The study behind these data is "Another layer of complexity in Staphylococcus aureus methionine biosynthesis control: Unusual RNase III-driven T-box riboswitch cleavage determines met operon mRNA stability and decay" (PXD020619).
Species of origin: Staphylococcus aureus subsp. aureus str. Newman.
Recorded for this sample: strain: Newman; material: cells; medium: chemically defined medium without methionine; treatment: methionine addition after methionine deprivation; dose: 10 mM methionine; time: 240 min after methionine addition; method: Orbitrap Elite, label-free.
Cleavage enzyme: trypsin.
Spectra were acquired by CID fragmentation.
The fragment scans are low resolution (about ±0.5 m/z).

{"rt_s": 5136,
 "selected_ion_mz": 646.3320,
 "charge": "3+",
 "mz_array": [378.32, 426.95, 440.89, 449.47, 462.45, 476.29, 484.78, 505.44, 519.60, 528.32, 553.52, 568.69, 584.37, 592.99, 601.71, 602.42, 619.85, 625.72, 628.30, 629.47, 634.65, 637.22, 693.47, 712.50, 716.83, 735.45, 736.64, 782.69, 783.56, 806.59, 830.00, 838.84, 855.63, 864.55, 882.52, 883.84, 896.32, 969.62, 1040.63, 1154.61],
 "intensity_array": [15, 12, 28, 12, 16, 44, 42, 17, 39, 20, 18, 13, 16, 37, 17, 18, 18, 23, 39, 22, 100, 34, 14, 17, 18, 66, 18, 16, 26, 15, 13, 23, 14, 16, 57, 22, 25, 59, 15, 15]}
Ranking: {"(cam)-IGKDQIANASFTEMLNK": "50%", "IGK(cam)DQIANASFTEMLNK": "20%", "IGKD(cam)QIANASFTEMLNK": "10%", "other": "20%"}
These differ only in where the modification sits.
Observed mass: 1935.974 Da
Ion assignments (best match): 505.44 is y4, 735.45 is y6, 882.52 is y7, 969.62 is y8, 1040.63 is y9, 1154.61 is y10, 855.63 is y15 2+, 712.50 is b6, 783.56 is b7, 449.47 is b8 2+, 484.78 is b9 2+, 528.32 is b10 2+, 716.83 is b13 2+, 896.32 is b16 2+, 864.55 is y7-H2O, 519.60 is b10-H2O 2+, 592.99 is b11-H2O 2+, 830.00 is b15-H2O 2+, 782.69 is b14 2+ or y14-H2O 2+, 736.64 is y6 isotope